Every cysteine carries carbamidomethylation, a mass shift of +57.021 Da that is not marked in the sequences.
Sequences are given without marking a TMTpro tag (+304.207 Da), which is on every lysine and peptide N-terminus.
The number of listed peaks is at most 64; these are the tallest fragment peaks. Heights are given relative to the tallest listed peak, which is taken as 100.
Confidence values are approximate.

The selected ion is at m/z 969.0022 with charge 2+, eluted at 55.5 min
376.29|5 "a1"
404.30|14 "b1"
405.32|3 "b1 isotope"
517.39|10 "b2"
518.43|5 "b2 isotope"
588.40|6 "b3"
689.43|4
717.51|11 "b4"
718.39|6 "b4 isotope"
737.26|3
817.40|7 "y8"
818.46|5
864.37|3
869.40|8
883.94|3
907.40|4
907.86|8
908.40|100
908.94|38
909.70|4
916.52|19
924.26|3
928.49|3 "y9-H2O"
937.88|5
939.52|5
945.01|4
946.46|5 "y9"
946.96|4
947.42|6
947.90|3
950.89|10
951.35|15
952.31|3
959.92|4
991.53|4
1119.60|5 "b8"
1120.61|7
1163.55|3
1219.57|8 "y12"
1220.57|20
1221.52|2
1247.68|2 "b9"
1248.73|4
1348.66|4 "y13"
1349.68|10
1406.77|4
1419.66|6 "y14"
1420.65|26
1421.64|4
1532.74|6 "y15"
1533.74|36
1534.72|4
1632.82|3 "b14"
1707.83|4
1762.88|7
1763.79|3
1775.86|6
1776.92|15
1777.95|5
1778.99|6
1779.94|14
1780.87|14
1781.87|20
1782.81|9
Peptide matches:
#1 VIAEGSEEQGTGGLER at M+1 | 90%
Matched intensity: 18% | Cleavages seen: 8 of 15 | Observed mass: 1935.990 Da (M+1 peak)

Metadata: The sample was prepared from Streptomyces formicae. Conditions of this sample: material: whole-cell biomass; medium: SFM agar; time: 5 days growth. The proteins underwent trypsin digestion. Acquired on Orbitrap Eclipse with CID. The fragment scans are low resolution (about ±0.5 m/z).